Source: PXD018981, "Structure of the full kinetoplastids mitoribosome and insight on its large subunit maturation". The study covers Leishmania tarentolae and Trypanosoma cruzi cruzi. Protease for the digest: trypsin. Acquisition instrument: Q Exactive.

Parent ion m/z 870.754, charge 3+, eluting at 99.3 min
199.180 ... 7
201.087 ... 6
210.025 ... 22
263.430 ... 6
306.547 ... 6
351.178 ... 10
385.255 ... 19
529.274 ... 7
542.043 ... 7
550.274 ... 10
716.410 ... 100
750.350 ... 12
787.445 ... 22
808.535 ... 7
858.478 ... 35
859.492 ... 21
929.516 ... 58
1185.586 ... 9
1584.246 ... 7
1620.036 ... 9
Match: GHGVAQAELDDESTDGVAAAPAYPLR
Confidence: good, 90%
Runners-up: n/a
Bond coverage: 8 of 25 | Source protein: Uncharacterized protein (LtaPh_2316300, A0A640KGG8) | Neutral mass: 2609.240 Da | Order taken from the database: G1-V4, A5-Q6, A7-E8, L9-V17, P21-Y23, P24-R26
Peak annotations: 201.09 = int AE, 351.18 = b4, 385.26 = y3, 550.27 = b6, 716.41 = y6, 750.35 = b8, 787.45 = y7, 858.48 = y8, 929.52 = y9